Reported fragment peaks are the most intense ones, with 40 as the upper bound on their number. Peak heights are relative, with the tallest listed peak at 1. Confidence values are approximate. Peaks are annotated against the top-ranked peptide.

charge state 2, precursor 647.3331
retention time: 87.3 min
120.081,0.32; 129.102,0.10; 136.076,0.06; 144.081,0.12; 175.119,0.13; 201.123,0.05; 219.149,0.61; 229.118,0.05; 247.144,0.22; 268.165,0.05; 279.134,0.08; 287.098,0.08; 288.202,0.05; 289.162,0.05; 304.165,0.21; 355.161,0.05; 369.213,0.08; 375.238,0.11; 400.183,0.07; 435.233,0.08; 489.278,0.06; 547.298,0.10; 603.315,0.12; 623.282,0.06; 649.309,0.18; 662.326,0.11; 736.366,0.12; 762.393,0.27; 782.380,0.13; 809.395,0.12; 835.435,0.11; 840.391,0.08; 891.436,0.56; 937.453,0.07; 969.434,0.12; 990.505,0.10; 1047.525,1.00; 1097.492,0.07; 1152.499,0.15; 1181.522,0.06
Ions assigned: y1 +R 175.12; y2 +L 288.20; y3 +S 375.24; y4 +N 489.28; y5 +C(+57.02) 649.31; y6 +L 762.39; y7 +Q(+0.98) 891.44; y8 +V 990.51; y9 +G 1047.53; b2 +FV 247.14; b3 +G 304.17; a2 219.15; SL internal 201.12; VQ(+0.98) internal 229.12; imm F 120.08
Candidates: {"FVGVQ(+0.98)LC(+57.02)NSLR": 0.99}
Modifications: deamidation on Q5 and carbamidomethylation on C7
Precursor error: -2.4 ppm
Explained intensity: 63%
Bonds covered: 9 of 10
Protein match: Target of Nesh-SH3 (ABI3BP, Q7Z7G0)
Location: 969-979
Taxon: Homo sapiens
Measured neutral mass: 1292.652 Da

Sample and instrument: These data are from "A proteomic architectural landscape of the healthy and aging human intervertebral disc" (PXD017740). The sample is from Homo sapiens. Conditions of this sample: material: intervertebral disc; extract: 4M guanidine hydrochloride extract, tryptic peptides; fraction: high pH reversed-phase fraction 2. Digested with trypsin. Instrument used: Orbitrap Fusion Lumos. Fragmentation used: HCD.